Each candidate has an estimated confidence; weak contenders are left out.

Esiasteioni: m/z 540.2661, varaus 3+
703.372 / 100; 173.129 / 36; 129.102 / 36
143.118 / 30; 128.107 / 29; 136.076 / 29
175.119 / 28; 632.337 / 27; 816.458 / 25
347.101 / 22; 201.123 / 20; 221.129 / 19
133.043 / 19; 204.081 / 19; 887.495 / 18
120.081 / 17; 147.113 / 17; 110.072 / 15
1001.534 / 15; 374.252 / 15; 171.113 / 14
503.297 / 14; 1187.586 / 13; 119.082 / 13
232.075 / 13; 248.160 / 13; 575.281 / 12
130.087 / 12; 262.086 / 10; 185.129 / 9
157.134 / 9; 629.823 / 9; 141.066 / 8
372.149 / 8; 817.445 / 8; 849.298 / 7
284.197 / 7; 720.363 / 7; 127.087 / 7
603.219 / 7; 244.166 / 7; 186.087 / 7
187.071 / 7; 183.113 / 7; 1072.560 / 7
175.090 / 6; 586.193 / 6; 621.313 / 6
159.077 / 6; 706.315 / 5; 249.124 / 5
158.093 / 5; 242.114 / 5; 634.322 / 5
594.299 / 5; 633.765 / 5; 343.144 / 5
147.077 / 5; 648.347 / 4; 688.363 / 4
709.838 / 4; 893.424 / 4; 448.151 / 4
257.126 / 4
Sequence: VTC[Carbamidomethyl]ADANAIAEEARK
Reliability: near certain, 99%
Monoisotopic mass: 1617.7781 Da
Explained intensity: 59%
Protein match: Glycine cleavage system P protein (LOC100845191, I1HQW3)
Protein positions: 453-467
Stretches of unproven order: V1-T2, D5-A6, A13-R14
Fragment annotation:
703.372 / 100 = y6; 173.129 / 36 = a2; 129.102 / 36 = y1-H2O
143.118 / 30 = ?; 128.107 / 29 = ?; 136.076 / 29 = ?
175.119 / 28 = ?; 632.337 / 27 = y5; 816.458 / 25 = y7
347.101 / 22 = C[Carbamidomethyl]AD internal; 201.123 / 20 = b2; 221.129 / 19 = ?
133.043 / 19 = C(cam) immonium; 204.081 / 19 = C[Carbamidomethyl]A-CO internal; 887.495 / 18 = y8
120.081 / 17 = ?; 147.113 / 17 = y1; 110.072 / 15 = ?
1001.534 / 15 = y9; 374.252 / 15 = y3; 171.113 / 14 = ?
503.297 / 14 = y4; 1187.586 / 13 = ?; 119.082 / 13 = ?
232.075 / 13 = C[Carbamidomethyl]A internal; 248.160 / 13 = ?; 575.281 / 12 = ?
130.087 / 12 = y1-NH3; 262.086 / 10 = TC[Carbamidomethyl] internal; 185.129 / 9 = AI internal
157.134 / 9 = AI-CO internal; 629.823 / 9 = y12++; 141.066 / 8 = ?
372.149 / 8 = ADAN internal; 817.445 / 8 = ?; 849.298 / 7 = ?
284.197 / 7 = ?; 720.363 / 7 = ?; 127.087 / 7 = ?
603.219 / 7 = ?; 244.166 / 7 = ?; 186.087 / 7 = AN internal
187.071 / 7 = AD internal; 183.113 / 7 = b2-H2O; 1072.560 / 7 = ?
175.090 / 6 = ?; 586.193 / 6 = ?; 621.313 / 6 = y12-NH3++
159.077 / 6 = AD-CO internal; 706.315 / 5 = ?; 249.124 / 5 = ?
158.093 / 5 = AN-CO internal; 242.114 / 5 = ?; 634.322 / 5 = ?
594.299 / 5 = y11++; 633.765 / 5 = ?; 343.144 / 5 = b3-H2O
147.077 / 5 = ?; 648.347 / 4 = ?; 688.363 / 4 = ?
709.838 / 4 = y13++; 893.424 / 4 = ?; 448.151 / 4 = TC[Carbamidomethyl]AD internal
257.126 / 4 = ANA internal

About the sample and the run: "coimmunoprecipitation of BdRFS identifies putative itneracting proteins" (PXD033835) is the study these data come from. The analysed material came from Brachypodium distachyon. Cleaved with trypsin. Tandem mass spectra were obtained on Q Exactive HF. Fragment m/z values are singly charged equivalents where a charge could be assigned, and as recorded otherwise.